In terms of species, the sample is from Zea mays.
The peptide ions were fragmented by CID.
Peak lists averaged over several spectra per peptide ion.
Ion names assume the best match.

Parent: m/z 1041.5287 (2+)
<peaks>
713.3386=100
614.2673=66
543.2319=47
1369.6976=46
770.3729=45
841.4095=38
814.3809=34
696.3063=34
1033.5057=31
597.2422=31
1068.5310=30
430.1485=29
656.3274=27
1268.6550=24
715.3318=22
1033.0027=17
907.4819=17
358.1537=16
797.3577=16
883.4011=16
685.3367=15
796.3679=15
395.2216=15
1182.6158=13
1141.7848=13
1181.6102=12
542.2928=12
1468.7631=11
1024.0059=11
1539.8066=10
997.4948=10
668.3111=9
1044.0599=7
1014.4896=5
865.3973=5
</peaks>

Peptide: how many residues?
It contains 19 residues.

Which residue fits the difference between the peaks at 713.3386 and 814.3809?
Peak-to-peak difference 101.0423; matches threonine (T), residue mass 101.0477.

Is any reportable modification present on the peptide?
Modifications to report: none.

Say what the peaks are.
358.15: internal EDL
395.22: y3
430.15: b4
542.29: y4
543.23: b5
597.24: b6-NH3
614.27: b6
656.33: y5
685.34: y12^2+
696.31: b7-NH3
713.34: b7
770.37: y6
796.37: b8-H2O
797.36: b8-NH3
814.38: b8
841.41: y7
883.40: b9-H2O
1014.49: b10
1033.00: parent-NH3^2+
1033.51: parent-NH3^2+ 13C
1068.53: y9
1181.61: y10
1182.62: y10 13C
1268.66: y11
1369.70: y12
1468.76: y13
1539.81: y14

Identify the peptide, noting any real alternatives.
ANEDLAVTSLNLANNFFTK [99%]

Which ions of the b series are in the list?
b4, b5, b6, b7, b8 and b10.

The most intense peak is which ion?
m/z 713.3386 is assigned as b7, that is, the first 7 residues (ANEDLAV), charge 1+.

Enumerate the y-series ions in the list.
y3, y4, y5, y6, y7, y9, y10, y11, y12, y13 and y14.